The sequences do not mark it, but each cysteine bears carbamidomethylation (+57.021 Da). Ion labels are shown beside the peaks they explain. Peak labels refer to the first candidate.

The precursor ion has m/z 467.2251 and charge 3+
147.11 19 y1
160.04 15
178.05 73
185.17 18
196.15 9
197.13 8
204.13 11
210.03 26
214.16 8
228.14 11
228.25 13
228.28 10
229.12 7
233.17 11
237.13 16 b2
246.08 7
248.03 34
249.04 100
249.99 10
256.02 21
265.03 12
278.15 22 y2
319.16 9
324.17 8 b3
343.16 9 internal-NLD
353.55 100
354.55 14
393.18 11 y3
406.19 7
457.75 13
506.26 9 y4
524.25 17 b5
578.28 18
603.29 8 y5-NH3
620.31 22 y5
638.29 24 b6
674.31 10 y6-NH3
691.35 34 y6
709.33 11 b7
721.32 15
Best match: VHSAENAANLDMK
Estimated probability: 99%
Molecular formula: C57H94N18O21S
Error: -1.9 ppm
Termini: one end was not made by the enzyme

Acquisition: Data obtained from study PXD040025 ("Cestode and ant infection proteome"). Organism of origin: Temnothorax nylanderi. Peptides were produced with trypsin as the protease. Instrument used: Q Exactive HF. Fragmentation used: HCD.